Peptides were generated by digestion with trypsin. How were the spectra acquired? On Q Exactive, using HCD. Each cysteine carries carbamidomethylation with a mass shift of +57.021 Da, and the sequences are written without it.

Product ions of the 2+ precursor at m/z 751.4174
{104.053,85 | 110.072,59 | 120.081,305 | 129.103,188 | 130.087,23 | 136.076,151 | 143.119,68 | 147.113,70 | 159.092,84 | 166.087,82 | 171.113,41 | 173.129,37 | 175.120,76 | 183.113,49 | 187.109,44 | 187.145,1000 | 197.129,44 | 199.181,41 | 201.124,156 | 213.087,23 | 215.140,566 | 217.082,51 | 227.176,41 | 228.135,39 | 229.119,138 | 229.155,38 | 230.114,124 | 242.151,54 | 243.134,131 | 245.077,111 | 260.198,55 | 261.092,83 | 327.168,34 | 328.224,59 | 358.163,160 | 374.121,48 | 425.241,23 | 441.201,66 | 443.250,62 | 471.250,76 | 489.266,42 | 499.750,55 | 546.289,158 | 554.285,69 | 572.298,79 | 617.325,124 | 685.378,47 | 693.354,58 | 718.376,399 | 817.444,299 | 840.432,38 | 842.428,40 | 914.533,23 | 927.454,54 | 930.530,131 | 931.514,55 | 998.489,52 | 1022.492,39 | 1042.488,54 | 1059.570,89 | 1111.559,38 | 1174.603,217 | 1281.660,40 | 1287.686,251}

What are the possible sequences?
TILDELVTAGNDLK (firm)

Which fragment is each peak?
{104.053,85 ? | 110.072,59 ? | 120.081,305 ? | 129.103,188 y1-H2O+ | 130.087,23 y1-NH3+ | 136.076,151 ? | 143.119,68 ? | 147.113,70 y1+ | 159.092,84 ? | 166.087,82 ? | 171.113,41 ? | 173.129,37 VT-CO internal | 175.120,76 ? | 183.113,49 VT-H2O internal | 187.109,44 ? | 187.145,1000 a2+ | 197.129,44 b2-H2O+ | 199.181,41 IL-CO internal | 201.124,156 VT internal | 213.087,23 ? | 215.140,566 b2+ | 217.082,51 DE-CO internal | 227.176,41 IL internal | 228.135,39 ? | 229.119,138 LD internal | 229.155,38 ? | 230.114,124 TAG internal | 242.151,54 ? | 243.134,131 EL internal | 245.077,111 DE internal | 260.198,55 y2+ | 261.092,83 ? | 327.168,34 ? | 328.224,59 b3+ | 358.163,160 LDE internal | 374.121,48 ? | 425.241,23 b4-H2O+ | 441.201,66 ? | 443.250,62 b4+ | 471.250,76 ? | 489.266,42 y4+ | 499.750,55 ? | 546.289,158 y5+ | 554.285,69 b5-H2O+ | 572.298,79 b5+ | 617.325,124 y6+ | 685.378,47 b6+ | 693.354,58 ? | 718.376,399 y7+ | 817.444,299 y8+ | 840.432,38 ? | 842.428,40 ? | 914.533,23 ? | 927.454,54 ? | 930.530,131 y9+ | 931.514,55 ? | 998.489,52 ? | 1022.492,39 ? | 1042.488,54 ? | 1059.570,89 y10+ | 1111.559,38 ? | 1174.603,217 y11+ | 1281.660,40 ? | 1287.686,251 y12+}

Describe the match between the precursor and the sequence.
That is an error of +11.1 ppm, since the calculated m/z is 751.4090.

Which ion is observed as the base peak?
The signal at m/z 187.145 is annotated a2+: the first 2 residues (TI), charge 1+, minus CO.